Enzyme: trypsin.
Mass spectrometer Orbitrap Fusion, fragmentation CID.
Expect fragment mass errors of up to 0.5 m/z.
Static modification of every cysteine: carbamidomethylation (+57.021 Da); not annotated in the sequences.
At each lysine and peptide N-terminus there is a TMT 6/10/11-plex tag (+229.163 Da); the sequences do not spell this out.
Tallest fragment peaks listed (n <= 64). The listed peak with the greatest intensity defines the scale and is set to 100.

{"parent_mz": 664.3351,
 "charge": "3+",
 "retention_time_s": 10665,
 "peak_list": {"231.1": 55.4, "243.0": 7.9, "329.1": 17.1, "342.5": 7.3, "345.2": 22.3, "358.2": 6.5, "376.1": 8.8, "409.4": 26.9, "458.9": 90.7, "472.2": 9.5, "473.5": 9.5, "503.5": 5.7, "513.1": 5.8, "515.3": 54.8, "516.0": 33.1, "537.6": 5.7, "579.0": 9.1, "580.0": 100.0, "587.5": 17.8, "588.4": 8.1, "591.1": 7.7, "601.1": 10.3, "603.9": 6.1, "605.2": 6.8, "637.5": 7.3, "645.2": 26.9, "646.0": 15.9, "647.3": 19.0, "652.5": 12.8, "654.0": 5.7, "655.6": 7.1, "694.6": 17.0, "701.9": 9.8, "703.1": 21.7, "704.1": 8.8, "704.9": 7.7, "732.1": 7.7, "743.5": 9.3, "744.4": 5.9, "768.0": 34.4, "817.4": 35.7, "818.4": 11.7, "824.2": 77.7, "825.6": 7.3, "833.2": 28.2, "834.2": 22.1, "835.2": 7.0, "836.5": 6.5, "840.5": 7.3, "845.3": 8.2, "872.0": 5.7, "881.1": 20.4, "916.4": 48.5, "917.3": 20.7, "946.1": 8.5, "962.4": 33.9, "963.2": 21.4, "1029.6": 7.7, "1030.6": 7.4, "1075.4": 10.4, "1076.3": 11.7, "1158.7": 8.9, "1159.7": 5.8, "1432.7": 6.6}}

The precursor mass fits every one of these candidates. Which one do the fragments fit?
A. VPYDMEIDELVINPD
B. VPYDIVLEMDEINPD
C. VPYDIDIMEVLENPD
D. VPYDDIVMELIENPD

Answer: B
Compare the matched b and y ions: 5 for A, 13 for B, 7 for C and 5 for D.

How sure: 99%
Annotation: 580.0 = b8++, 458.9 = b6++, 824.2 = b12++, 231.1 = y2, 515.3 = b7++, 916.4 = b6, 817.4 = b5, 962.4 = y8, 833.2 = y7, 645.2 = b9++, 345.2 = y3, 703.1 = b10++, 963.2 = y8 M+1, 917.3 = b6 M+1, 881.1 = b13++, 329.1 = b1, 818.4 = b5 M+1, 1075.4 = y9, 1158.7 = b8, 1029.6 = b7, 1159.7 = b8 M+1, 872.0 = b13-H2O++